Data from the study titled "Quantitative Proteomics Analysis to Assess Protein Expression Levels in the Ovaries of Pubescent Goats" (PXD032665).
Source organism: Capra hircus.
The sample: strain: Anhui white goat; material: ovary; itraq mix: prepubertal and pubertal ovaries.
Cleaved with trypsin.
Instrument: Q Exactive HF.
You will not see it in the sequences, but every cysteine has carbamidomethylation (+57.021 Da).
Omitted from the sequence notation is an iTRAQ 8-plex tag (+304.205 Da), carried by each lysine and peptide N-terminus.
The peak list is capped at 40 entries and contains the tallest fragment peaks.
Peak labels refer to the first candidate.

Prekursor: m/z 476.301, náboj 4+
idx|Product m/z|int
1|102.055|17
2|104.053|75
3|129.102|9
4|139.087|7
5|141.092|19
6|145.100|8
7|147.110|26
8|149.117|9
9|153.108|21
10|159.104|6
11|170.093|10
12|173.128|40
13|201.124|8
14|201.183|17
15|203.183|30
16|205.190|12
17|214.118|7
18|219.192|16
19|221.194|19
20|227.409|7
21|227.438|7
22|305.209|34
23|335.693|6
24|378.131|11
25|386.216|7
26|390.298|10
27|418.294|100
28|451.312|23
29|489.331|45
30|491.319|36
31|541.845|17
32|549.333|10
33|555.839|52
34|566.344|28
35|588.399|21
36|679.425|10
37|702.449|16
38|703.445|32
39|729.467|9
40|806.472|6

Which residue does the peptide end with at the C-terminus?
K (lysine).

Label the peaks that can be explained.
451.31 y(1)+ +K
566.34 y(2)+ +D
679.43 y(3)+ +L
418.29 b(1)+ +L
549.33 b(2)+ +M
491.32 b(3)++ +K
555.84 b(4)++ +E
390.30 a(1)+
806.47 int(MKEI)
102.06 Imm-E
104.05 Imm-M
305.21 cleaved tag

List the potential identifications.
LMKEILDK
Reliability: 90%
Close rivals: LMKELLDK - 10%

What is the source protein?
Histidine kinase/HSP90-like ATPase domain-containing protein (A0A8C2RN37), residues 606 to 613 (other genes whose proteins hold it: 2).

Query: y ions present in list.
y1, y2 and y3.

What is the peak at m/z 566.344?
The ion at m/z 566.344 is y(2)+, corresponding to the last 2 residues (DK), charge 1+.

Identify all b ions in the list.
b1, b2, b3 and b4.